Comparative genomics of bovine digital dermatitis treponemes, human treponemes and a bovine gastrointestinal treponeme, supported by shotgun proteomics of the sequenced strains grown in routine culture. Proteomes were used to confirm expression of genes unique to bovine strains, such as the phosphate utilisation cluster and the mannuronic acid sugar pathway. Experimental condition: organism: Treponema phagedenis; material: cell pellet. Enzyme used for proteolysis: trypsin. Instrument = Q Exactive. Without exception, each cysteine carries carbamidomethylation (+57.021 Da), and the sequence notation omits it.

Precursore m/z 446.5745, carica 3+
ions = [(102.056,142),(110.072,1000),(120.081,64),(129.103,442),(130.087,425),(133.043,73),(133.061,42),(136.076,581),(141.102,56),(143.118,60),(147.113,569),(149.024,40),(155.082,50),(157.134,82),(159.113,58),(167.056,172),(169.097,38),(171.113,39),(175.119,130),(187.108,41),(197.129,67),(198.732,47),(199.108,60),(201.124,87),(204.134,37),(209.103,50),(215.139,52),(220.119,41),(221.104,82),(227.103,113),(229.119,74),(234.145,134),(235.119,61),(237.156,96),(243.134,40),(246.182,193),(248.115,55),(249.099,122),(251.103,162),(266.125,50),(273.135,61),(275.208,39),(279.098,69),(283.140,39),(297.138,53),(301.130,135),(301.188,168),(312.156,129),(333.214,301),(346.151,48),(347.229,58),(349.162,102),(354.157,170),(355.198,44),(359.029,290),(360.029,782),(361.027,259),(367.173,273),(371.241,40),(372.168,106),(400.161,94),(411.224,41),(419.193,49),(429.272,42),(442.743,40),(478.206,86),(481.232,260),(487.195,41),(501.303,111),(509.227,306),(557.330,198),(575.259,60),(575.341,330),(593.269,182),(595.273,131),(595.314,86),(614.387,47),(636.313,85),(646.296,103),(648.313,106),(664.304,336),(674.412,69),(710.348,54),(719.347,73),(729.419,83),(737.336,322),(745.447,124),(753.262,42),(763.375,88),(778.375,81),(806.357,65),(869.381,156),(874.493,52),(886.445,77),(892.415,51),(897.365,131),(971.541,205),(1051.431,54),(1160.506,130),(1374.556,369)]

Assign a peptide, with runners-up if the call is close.
TQHPEAVEISVK, 0.99

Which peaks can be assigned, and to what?
102.06 [immonium E] | 110.07 [immonium H] | 129.10 [y1-18] | 130.09 [y1-17] | 147.11 [y1] | 215.14 [y4-17^2] | 246.18 [y2] | 297.14 [b5^2] | 333.21 [y3] | 349.16 [b3-18] | 367.17 [b3] | 429.27 [y4-17] | 557.33 [y5-18] | 575.26 [b5-18] | 575.34 [y5] | 593.27 [b5] | 636.31 [a6] | 646.30 [b6-18] | 664.30 [b6] | 674.41 [y6] | 745.45 [y7] | 763.38 [b7] | 874.49 [y8] | 892.42 [b8] | 971.54 [y9]

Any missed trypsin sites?
It has none.